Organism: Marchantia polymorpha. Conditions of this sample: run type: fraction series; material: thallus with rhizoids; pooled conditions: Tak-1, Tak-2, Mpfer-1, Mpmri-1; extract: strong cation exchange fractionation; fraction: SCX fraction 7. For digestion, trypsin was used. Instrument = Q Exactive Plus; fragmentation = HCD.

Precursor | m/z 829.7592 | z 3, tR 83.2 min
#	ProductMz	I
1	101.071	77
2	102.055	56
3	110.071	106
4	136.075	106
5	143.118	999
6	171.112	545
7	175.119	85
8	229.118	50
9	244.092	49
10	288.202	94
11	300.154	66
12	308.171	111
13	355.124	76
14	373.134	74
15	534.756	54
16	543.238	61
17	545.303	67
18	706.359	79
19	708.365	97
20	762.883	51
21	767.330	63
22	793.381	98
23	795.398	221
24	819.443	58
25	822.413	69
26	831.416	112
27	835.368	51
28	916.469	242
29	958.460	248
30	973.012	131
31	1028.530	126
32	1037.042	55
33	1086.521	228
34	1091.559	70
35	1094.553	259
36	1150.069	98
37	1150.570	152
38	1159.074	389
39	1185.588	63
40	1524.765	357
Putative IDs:
  AVEDQIGLHPELVQYSYQELR (confidence 0.99)
Mods: none
Formula: C111H171N29O36
Precursor error: +4.7 ppm
Backbone bonds with an ion: 15 of 20
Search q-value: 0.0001
Source protein: OTU domain-containing protein (AXG93_2318s1250, A0A176VN84)
Organism: Marchantia polymorpha
Order not shown by the fragments: A1-V2, G7-L8, P10-L12, Q18-E19
Peak assignments:
y(1): 175.119
y(2): 288.202
y(4): 545.303
y(5): 708.365
y(6): 795.398
y(7): 958.460
y(8): 1086.521
y(9): 1185.588
y(12): 1524.765
y(12)++: 762.883
y(13)++: 831.416
y(15)++: 916.469
y(16)++: 973.012
y(17)++: 1037.042
y(18)++: 1094.553
y(19)++: 1159.074
b(2): 171.112
b(3): 300.154
b(5): 543.238
y(8)-H2O++: 534.756
y(13)-H2O++: 822.413
y(17)-NH3++: 1028.530
y(19)-H2O++: 1150.069
y(19)-NH3++: 1150.570
a(2): 143.118
internal VE: 229.118
internal DQ: 244.092
internal GLH: 308.171
internal EDQ-H2O: 355.124
internal EDQ: 373.134
Imm-Q: 101.071
Imm-E: 102.055
Imm-H: 110.071
Imm-Y: 136.075
Further peaks fit a co-eluting peptide: AHEESNVSTIEEASNALSTLEEK, 3+, precursor 830.06. Ions: y(6) 706.359, b(7) 767.330, y(7) 819.443, y(10) 1091.559